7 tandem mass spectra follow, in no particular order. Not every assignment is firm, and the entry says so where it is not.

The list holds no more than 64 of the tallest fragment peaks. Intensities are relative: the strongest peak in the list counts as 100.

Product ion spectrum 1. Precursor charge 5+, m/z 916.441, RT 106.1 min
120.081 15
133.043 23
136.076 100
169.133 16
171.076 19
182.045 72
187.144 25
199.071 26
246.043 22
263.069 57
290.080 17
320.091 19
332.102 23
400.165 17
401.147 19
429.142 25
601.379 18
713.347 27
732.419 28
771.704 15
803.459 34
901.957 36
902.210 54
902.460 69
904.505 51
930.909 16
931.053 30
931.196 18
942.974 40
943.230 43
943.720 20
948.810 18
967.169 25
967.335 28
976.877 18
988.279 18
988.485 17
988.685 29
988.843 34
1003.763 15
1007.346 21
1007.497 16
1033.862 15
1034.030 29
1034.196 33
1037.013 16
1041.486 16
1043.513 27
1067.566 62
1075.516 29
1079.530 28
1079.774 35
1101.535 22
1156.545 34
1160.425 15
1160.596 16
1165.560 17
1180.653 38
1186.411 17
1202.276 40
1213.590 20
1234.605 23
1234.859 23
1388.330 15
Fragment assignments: 601.379: y5 | 732.419: y6 +M | 803.459: y7 +A | 904.505: y8 +T | 1067.566: y9 +Y | 1180.653: y10 +I | 1202.276: y32^3 | 263.069: b2 +DM(ox) | 320.091: b3 +G | 199.071: b2-64 | 120.081: F immonium | 133.043: C(cam) immonium | 136.076: Y immonium
Putative IDs:
1. DM(ox)GSC(cam)EIYPQTIAHNPNGRFVVVC(cam)GDGEYIIYTAMALRNK with an M+2 precursor | 50%
2. DM(ox)GSC(cam)EIYPQTIAHNPN(deam)GRFVVVC(cam)GDGEYIIYTAMALRNK with an M+1 precursor | 10%

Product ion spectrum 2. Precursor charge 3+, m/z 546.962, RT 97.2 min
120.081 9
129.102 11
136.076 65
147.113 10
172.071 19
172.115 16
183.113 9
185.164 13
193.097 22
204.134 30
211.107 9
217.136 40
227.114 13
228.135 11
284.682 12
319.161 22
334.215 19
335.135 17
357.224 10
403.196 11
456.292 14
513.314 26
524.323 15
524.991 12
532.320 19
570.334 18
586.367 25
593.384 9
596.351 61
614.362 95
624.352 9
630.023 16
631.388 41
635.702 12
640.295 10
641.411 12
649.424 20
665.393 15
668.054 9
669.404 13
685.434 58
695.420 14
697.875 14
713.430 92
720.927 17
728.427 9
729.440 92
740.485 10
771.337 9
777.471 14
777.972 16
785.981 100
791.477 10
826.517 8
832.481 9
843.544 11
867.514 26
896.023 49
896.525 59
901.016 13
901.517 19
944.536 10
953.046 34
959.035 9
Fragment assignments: 147.113: y1 +K | 204.134: y2 +G | 319.161: y3 +N(deam) | 640.295: y6 +SSF | 771.337: y7 +M | 697.875: y12^2 | 740.485: b6 | 129.102: y1-18 | 217.136: a2 | 120.081: F immonium
Putative IDs:
1. MILRLLQMSSFN(deam)GK | 80%

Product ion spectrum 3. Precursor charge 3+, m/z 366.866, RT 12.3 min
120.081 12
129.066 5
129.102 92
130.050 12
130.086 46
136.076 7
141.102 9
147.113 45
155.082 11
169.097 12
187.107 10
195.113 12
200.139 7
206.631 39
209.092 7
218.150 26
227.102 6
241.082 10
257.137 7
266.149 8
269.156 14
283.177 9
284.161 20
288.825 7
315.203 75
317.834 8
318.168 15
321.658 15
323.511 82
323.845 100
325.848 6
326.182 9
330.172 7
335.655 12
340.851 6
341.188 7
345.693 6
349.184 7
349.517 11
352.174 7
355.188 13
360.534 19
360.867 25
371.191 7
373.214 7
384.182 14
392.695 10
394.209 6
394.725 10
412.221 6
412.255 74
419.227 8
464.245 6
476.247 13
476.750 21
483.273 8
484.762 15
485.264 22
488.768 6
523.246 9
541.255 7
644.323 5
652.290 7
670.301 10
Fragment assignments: 147.113: y1 +K | 218.150: y2 +A | 315.203: y3 +P | 412.255: y4 +P | 206.631: y4^2 | 464.245: y8^2 | 392.695: b6^2 | 129.102: y1-18 | 130.086: y1-17 | 200.139: y2-18 | 283.177: b2-17 | 412.221: b3-17 | 670.301: b5-17 | 335.655: b5-17^2 | 384.182: b6-17^2 | 266.149: internal PPA
Putative IDs:
1. (carb)-KKEEEPPAK | 90%
Modifications: carbamylation on the N-terminus
Share of listed intensity explained: 42%

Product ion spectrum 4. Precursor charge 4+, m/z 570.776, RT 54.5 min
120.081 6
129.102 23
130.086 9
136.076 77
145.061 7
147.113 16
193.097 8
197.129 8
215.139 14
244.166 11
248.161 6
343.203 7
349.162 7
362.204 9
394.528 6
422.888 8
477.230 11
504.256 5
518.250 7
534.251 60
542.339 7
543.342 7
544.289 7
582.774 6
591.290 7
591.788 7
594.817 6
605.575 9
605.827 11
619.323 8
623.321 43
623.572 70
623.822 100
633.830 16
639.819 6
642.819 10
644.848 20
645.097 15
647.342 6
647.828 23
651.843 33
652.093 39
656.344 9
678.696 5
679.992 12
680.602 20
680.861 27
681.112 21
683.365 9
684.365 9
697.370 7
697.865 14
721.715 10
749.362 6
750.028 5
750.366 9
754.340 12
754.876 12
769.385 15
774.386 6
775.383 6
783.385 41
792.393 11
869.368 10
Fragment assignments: 147.113: y1 +K | 248.161: y2 +T | 362.204: y3 +N | 477.230: y4 +D | 534.251: y5 +G | 349.162: y6^2 +Y | 754.340: y7 +G | 869.368: y8 +N(deam) | 679.992: y17^3 | 792.393: b13^2 | 129.102: y1-18 | 130.086: y1-17 | 591.290: b9-18^2 | 647.828: b10-18^2 | 697.370: b11-18^2 | 754.876: b12-18^2 | 783.385: b13-18^2 | 215.139: a2 | 120.081: F immonium | 136.076: Y immonium | 591.788: b9-18^2 iso1
Putative IDs:
1. ELMNDRHRFIVN(deam)GYGDNTK | 95%
Modifications: deamidation on N12
Share of listed intensity explained: 37%

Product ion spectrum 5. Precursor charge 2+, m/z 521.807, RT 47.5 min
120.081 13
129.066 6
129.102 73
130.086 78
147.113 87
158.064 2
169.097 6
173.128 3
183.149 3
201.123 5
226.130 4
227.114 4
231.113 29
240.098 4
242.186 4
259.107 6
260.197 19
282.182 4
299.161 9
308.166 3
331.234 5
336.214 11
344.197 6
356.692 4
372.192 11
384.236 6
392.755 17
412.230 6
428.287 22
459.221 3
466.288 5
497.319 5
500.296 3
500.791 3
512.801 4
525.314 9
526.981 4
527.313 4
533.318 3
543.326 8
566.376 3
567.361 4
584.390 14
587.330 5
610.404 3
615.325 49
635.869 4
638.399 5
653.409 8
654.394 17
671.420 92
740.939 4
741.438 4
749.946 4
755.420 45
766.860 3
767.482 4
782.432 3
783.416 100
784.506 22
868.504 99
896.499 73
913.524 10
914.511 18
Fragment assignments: 147.113: y1 +K | 260.197: y2 +L | 331.234: y3 +A | 428.287: y4 +P | 584.390: y5 +R | 671.420: y6 +S | 336.214: y6^2 | 784.506: y7 +I | 392.755: y7^2 | 466.288: y8^2 +F | 259.107: b2 +(pyro)-EF | 372.192: b3 +I | 459.221: b4 +S | 615.325: b5 +R | 308.166: b5^2 | 356.692: b6^2 +P | 783.416: b7 +A | 896.499: b8 +L | 129.102: y1-18 | 130.086: y1-17 | 242.186: y2-18 | 567.361: y5-17 | 653.409: y6-18 | 654.394: y6-17 | 767.482: y7-17 | 299.161: b5-18^2 | 231.113: a2 | 344.197: a3 | 587.330: a5 | 755.420: a7 | 868.504: a8 | 512.801: p-18^2 | 169.097: internal PA | 173.128: internal IS-28 | 201.123: internal IS | 282.182: internal PAL | 412.230: internal SRPA | 120.081: F immonium
Putative IDs:
1. (pyro)-EFISRPALK | 90%
Modifications: cyclisation to pyroglutamate on the N-terminus
Share of listed intensity explained: 88%

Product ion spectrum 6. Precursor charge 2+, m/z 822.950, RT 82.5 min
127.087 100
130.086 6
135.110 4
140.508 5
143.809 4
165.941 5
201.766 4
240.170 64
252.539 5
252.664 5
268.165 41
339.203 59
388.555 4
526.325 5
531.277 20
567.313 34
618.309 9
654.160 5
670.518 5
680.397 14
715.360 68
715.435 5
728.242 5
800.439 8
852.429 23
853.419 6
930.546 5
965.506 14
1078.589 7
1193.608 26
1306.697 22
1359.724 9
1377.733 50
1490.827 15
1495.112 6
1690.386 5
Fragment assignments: 531.277: y5 | 618.309: y6 +S | 715.360: y7 +P | 852.429: y8 +H | 965.506: y9 +L | 1078.589: y10 +L | 1193.608: y11 +D | 1306.697: y12 +I | 1377.733: y13 +A | 1490.827: y14 +L | 268.165: b2 +(cam)-PL | 339.203: b3 +A | 567.313: b5 +ID | 680.397: b6 +L | 930.546: b8 +LH | 130.086: y1-17 | 1359.724: y13-18 | 127.087: a1 | 240.170: a2
Putative IDs:
1. (cam)-PLAIDLLHPSPASEK | 55%

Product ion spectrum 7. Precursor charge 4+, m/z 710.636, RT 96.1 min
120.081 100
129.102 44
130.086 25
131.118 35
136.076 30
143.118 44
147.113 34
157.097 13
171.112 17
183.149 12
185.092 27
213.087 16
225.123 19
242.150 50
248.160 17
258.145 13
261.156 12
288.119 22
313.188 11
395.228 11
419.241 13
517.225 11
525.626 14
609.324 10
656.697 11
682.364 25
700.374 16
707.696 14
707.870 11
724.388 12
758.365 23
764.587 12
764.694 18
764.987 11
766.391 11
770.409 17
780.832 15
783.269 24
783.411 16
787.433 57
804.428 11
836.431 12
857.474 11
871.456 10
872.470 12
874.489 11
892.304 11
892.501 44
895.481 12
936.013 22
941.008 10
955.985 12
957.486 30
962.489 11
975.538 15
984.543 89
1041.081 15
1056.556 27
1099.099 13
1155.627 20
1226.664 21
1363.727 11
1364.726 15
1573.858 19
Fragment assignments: 147.113: y1 +K | 261.156: y2 +N | 700.374: y6 | 957.486: y8 +WA | 1056.556: y9 +V | 1155.627: y10 +V | 1226.664: y11 +A | 1363.727: y12 +H | 682.364: y12^2 | 1573.858: y14 +PL | 787.433: y14^2 | 892.501: y16^2 +PL | 936.013: y17^2 +S | 984.543: y18^2 +P | 656.697: y18^3 | 1041.081: y19^2 +L | 242.150: b2 +LQ | 313.188: b3 +A | 758.365: b8 | 871.456: b9 +L | 129.102: y1-18 | 130.086: y1-17 | 975.538: y18-18^2 | 225.123: b2-17 | 143.118: internal AV-28 | 157.097: internal PS-28 | 171.112: internal AV | 185.092: internal PS | 288.119: internal TAD | 395.228: internal LPSP | 419.241: internal PLHA | 1364.726: y12 iso1
Putative IDs:
1. LQAGTTADLPSPLPLHAVVWAPRADNK with an M+1 precursor | 99%
Modifications: none
Share of listed intensity explained: 60%

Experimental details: The sample was obtained from Trichoplusia ni. The sample: strain: High Five cells; material: purified recombinant human UBR4/KCMF1/CALM1 complex with copurified insect proteins; extract: HisTrap affinity and size-exclusion purification. The sample was digested using trypsin. Measured on Orbitrap Exploris 480 (HCD).